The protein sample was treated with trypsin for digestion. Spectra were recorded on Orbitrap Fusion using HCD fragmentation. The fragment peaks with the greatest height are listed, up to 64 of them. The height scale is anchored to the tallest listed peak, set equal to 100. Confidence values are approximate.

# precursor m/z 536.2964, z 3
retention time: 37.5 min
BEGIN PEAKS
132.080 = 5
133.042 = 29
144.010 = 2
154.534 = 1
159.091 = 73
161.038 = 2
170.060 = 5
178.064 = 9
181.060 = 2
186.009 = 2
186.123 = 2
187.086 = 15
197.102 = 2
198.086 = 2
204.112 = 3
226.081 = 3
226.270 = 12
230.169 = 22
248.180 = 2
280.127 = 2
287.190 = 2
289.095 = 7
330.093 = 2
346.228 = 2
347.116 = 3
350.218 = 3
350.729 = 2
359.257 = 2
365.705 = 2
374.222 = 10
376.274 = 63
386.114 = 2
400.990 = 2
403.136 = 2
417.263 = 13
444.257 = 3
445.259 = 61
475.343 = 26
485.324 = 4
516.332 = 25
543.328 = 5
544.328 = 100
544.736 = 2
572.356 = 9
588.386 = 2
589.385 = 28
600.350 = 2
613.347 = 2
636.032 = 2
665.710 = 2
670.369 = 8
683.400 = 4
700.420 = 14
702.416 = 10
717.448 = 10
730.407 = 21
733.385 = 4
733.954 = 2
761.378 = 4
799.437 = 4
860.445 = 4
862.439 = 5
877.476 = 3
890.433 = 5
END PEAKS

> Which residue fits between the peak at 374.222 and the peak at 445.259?
Peak-to-peak difference 71.037; matches alanine (A), residue mass 71.037.

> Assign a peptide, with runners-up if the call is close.
(+229.16)-GSAVWC(+57.02)QNVK(+229.16) - secure, 99%

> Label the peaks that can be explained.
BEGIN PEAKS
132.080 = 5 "unknown"
133.042 = 29 "immonium C(cam)"
144.010 = 2 "unknown"
154.534 = 1 "unknown"
159.091 = 73 "immonium W"
161.038 = 2 "unknown"
170.060 = 5 "unknown"
178.064 = 9 "unknown"
181.060 = 2 "unknown"
186.009 = 2 "unknown"
186.123 = 2 "unknown"
187.086 = 15 "unknown"
197.102 = 2 "unknown"
198.086 = 2 "unknown"
204.112 = 3 "unknown"
226.081 = 3 "unknown"
226.270 = 12 "unknown"
230.169 = 22 "tag ion"
248.180 = 2 "unknown"
280.127 = 2 "unknown"
287.190 = 2 "b(1)"
289.095 = 7 "internal C(+57.02)Q"
330.093 = 2 "unknown"
346.228 = 2 "a(2)"
347.116 = 3 "internal WC(+57.02)"
350.218 = 3 "unknown"
350.729 = 2 "unknown"
359.257 = 2 "unknown"
365.705 = 2 "unknown"
374.222 = 10 "b(2)"
376.274 = 63 "y(1)"
386.114 = 2 "unknown"
400.990 = 2 "unknown"
403.136 = 2 "internal C(+57.02)QN"
417.263 = 13 "a(3)"
444.257 = 3 "unknown"
445.259 = 61 "b(3)"
475.343 = 26 "y(2)"
485.324 = 4 "unknown"
516.332 = 25 "a(4)"
543.328 = 5 "unknown"
544.328 = 100 "b(4)"
544.736 = 2 "unknown"
572.356 = 9 "y(3)-17"
588.386 = 2 "unknown"
589.385 = 28 "y(3)"
600.350 = 2 "unknown"
613.347 = 2 "unknown"
636.032 = 2 "unknown"
665.710 = 2 "unknown"
670.369 = 8 "unknown"
683.400 = 4 "unknown"
700.420 = 14 "y(4)-17"
702.416 = 10 "a(5)"
717.448 = 10 "y(4)"
730.407 = 21 "b(5)"
733.385 = 4 "unknown"
733.954 = 2 "unknown"
761.378 = 4 "unknown"
799.437 = 4 "unknown"
860.445 = 4 "y(5)-17"
862.439 = 5 "a(6)"
877.476 = 3 "y(5)"
890.433 = 5 "b(6)"
END PEAKS

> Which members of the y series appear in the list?
y1, y2, y3, y4 and y5.